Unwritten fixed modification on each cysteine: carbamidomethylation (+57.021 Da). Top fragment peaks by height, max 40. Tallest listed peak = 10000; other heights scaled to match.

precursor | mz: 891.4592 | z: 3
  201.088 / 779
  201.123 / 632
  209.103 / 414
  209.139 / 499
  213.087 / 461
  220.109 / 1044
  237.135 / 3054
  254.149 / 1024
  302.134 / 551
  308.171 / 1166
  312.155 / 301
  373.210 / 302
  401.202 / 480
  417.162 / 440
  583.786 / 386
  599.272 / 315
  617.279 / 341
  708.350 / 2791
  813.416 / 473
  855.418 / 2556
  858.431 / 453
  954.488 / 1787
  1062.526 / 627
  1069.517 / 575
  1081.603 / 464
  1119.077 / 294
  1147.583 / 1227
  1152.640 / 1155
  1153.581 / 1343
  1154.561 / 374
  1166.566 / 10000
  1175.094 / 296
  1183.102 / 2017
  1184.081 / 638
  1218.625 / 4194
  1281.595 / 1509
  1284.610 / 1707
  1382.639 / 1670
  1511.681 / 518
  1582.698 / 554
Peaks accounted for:
* 813.416 = y6
* 1153.581 = y9
* 1284.610 = y10
* 1062.526 = y18^2
* 1119.077 = y19^2
* 1147.583 = y20^2
* 1183.102 = y21^2
* 1218.625 = y22^2
* 858.431 = y23^3
* 237.135 = b2
* 308.171 = b3
* 209.139 = a2
Putative IDs:
- VHAAGLGLIRGEVDMPNEFNIYTR, probability 0.90
Mods: none
Calculated monoisotopic mass: 2671.3541 Da
Intensity explained: 35%
Cleavages seen: 9 of 23
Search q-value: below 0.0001
From protein: Uncharacterized protein (DPMN_118122, A0A9D4JN80)
Location: 3436-3459
Precursor neutral mass: 2671.356 Da
Residues the ladder does not order: G7-D14, P16-E18, F19-R24

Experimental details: Sampled organism(s): Dreissena polymorpha. Proteins were cut into peptides with trypsin. Measurements were performed with Q Exactive as the instrument.